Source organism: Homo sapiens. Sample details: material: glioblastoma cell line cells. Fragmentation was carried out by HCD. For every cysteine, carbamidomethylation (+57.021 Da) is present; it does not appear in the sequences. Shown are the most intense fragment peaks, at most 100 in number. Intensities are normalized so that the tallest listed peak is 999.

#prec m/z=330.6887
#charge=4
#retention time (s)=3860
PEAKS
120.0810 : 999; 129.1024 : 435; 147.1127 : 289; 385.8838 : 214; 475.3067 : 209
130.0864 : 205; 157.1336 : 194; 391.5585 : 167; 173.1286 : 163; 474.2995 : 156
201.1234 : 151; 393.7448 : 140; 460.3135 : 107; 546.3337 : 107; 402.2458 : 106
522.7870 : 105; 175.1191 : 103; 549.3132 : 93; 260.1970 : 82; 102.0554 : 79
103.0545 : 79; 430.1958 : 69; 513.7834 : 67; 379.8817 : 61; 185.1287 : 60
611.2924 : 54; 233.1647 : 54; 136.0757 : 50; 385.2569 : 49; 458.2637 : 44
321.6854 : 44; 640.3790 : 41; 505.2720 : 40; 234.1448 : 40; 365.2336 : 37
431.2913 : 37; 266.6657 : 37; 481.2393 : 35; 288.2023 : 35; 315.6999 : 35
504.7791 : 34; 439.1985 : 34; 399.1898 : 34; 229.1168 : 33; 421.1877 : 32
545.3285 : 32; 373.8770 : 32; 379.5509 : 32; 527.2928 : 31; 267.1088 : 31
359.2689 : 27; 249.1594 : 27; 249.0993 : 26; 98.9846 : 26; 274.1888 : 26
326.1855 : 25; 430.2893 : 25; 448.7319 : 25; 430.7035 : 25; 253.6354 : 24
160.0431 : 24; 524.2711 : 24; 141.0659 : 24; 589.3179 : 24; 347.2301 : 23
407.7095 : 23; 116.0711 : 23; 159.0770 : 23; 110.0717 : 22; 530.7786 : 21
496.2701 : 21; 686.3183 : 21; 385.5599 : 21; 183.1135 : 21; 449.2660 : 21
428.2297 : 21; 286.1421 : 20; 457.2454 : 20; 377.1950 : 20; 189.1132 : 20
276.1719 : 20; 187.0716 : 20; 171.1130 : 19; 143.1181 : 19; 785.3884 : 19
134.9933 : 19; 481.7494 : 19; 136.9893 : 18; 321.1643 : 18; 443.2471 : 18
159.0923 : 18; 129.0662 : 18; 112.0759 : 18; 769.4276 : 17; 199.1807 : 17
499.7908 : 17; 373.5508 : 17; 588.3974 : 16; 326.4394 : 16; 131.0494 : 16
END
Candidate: FKEEGVRDVLK, confident, 99%
PTMs: none
Elemental formula: C59H98N16O18
Mass error: +0.9 ppm
Explained intensity: 45%
Backbone bonds with an ion: 9 of 10
Organism: Homo sapiens
Observed mass: 1318.726 Da
Annotated peaks:
120.0810  imm F
129.1024  y1-H2O
147.1127  y1
130.0864  y1-NH3
391.5585  y10³⁺
393.7448  y7²⁺
522.7870  y9²⁺
260.1970  y2
102.0554  imm E
513.7834  y9-H2O²⁺
458.2637  y8²⁺
365.2336  y6²⁺
481.2393  b8²⁺
315.6999  y5²⁺
359.2689  y3
326.1855  prec-H2O⁴⁺
530.7786  b9²⁺
449.2660  y8-H2O²⁺
286.1421  internal-EGV
276.1719  b2
321.1643  b8³⁺
326.4394  prec-H2O⁴⁺ iso1